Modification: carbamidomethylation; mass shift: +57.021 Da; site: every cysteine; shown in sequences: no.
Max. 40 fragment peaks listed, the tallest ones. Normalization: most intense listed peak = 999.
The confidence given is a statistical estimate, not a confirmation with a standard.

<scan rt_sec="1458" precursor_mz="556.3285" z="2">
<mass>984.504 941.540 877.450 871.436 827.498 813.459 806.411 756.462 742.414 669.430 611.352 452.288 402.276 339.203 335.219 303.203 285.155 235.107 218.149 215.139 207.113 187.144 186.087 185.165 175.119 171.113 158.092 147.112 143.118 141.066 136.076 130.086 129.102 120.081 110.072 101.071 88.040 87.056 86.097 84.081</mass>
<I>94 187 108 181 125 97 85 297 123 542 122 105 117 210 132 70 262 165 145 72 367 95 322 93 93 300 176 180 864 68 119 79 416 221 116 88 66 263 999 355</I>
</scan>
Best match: GINASPGIAIAK (prob. 0.99)
Intensity explained: 71%; Backbone bonds with an ion: 7 of 11; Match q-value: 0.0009; Precursor neutral mass: 1110.642 Da
Peak assignments: 147.112 y1+ +K; 218.149 y2+ +A; 402.276 y4+ +AI; 669.430 y7+ +PGI; 335.219 y7++; 756.462 y8+ +S; 827.498 y9+ +A; 941.540 y10+ +N; 171.113 b2+ +GI; 285.155 b3+ +N; 129.102 y1-H2O+; 130.086 y1-NH3+; 143.118 a2+; 158.092 NA-CO internal; 186.087 NA internal; 339.203 PGIA internal; 452.288 PGIAI internal; 84.081 immonium K-NH3; 86.097 immonium L/I; 87.056 immonium N

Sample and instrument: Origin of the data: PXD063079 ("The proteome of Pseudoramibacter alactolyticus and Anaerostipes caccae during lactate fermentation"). Species listed for the study: Anaerostipes caccae and Pseudoramibacter alactolyticus. Proteins were digested with trypsin. Tandem mass spectra were obtained on Q Exactive by means of HCD fragmentation.